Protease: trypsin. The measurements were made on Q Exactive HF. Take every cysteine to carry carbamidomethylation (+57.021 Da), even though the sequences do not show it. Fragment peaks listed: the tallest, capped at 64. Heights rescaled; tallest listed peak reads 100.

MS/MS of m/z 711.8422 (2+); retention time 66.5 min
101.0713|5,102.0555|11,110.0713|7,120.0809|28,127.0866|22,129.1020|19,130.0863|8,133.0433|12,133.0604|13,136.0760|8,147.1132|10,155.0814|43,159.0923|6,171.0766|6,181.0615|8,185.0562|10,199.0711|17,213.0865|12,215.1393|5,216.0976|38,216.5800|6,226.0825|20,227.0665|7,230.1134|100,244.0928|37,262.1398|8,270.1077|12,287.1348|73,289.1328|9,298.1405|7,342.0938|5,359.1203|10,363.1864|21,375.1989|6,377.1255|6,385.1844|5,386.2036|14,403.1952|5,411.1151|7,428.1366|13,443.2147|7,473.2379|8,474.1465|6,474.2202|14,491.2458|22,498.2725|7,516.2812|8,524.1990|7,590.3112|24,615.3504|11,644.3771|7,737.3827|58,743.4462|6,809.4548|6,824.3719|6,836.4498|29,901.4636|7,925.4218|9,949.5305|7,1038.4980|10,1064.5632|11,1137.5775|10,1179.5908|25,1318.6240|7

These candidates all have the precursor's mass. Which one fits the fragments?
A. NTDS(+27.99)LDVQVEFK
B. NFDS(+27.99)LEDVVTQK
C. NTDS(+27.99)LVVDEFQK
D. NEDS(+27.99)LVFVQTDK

Answer: D
Matched b and y ions: 2 for A, 1 for B, 2 for C and 13 for D.

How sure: very likely, 90%
Peaks accounted for: 230.1134 [QT internal] | 737.3827 [y6] | 216.0976 [a2] | 244.0928 [b2] | 836.4498 [y7] | 120.0809 [imm F] | 1179.5908 [y10] | 590.3112 [y5] | 491.2458 [y4] | 363.1864 [y3] | 226.0825 [b2-H2O] | 129.1020 [y1-H2O] | 474.2202 [y4-NH3] | 1064.5632 [y9] | 102.0555 [imm E] | 359.1203 [b3] | 147.1132 [y1] | 130.0863 [y1-NH3] | 473.2379 [y4-H2O] | 262.1398 [y2] | 443.2147 [DS(+27.99)LV internal] | 949.5305 [y8] | 227.0665 [b2-NH3] | 474.1465 [b4] | 342.0938 [b3-NH3] | 101.0713 [imm Q]